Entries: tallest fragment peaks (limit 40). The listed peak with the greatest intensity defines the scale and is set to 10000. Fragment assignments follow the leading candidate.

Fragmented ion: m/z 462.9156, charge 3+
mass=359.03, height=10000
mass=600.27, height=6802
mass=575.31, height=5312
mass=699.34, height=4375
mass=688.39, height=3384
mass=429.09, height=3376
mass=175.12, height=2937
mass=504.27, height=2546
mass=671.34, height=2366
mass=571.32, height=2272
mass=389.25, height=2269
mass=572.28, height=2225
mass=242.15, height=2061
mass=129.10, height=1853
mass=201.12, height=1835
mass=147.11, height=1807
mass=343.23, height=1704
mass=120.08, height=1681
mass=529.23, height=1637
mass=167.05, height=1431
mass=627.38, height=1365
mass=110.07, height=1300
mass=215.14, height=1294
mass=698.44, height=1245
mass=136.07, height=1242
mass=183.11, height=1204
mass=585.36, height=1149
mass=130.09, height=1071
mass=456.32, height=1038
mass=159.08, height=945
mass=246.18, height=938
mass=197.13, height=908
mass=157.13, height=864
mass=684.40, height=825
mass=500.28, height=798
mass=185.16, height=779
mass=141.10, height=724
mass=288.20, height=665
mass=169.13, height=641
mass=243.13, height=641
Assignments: {"y1 +R": 175.12, "y2 +L": 288.20, "y3 +T": 389.25, "y4 +D": 504.27, "y5 +A": 575.31, "y6 +L": 688.39, "b5": 529.23, "b6 +A": 600.27, "b7 +V": 699.34, "a6": 572.28, "a7": 671.34}
Match: REDAGAVLADTLR
Estimated probability: 99%
Mods: none
Formula: C57H99N19O21
Error: -1.0 ppm
Share of listed intensity explained: 42%
Backbone bonds with an ion: 8 of 12
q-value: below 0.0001
Protein: Hydroxyacid-oxoacid transhydrogenase, mitochondrial (ADHFE1, A0A671TVC4)
Position in protein: 428-440
Taxon: Sparus aurata
Precursor neutral mass: 1385.725 Da
Order taken from the database: R1-G5

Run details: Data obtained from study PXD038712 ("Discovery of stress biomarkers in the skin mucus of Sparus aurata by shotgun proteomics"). The biological material was derived from Sparus aurata. Recorded for this sample: material: skin mucus; treatment: repeated net-handling. Protease used: trypsin. The data come from Q Exactive.